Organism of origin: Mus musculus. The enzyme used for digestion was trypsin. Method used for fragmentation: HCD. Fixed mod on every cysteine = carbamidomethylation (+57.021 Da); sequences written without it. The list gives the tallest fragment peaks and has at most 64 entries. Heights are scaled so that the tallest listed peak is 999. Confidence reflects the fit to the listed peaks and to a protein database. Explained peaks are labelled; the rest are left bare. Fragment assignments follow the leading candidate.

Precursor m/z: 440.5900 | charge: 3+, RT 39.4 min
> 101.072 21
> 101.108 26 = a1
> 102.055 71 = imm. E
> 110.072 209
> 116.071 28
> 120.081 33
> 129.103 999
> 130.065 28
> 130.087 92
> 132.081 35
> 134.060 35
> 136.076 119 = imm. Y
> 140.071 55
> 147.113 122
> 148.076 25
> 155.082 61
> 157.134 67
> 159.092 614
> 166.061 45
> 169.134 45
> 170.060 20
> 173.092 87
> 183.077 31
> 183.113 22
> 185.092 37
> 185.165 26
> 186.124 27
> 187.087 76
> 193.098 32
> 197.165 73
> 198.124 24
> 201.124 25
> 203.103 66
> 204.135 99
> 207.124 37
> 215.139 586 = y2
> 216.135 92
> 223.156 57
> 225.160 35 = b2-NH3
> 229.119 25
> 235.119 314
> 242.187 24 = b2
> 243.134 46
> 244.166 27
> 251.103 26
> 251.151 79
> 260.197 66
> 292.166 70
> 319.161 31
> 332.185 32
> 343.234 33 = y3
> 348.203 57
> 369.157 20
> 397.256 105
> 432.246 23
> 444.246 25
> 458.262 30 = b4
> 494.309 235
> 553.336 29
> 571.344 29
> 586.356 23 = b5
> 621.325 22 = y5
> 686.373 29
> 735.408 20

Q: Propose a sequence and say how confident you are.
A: KLESKLDYKPV
Assignment confidence: 0.99
Could also be: none in contention

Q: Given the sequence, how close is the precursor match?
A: The calculated value is m/z 440.5905, and the resulting error is -1.1 ppm.

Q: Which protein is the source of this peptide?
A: 26S proteasome regulatory subunit 10B (Psmc6, P62334), residues 379 to 389.

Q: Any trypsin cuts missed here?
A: The chain stayed uncut after K1 and K5, which makes 2.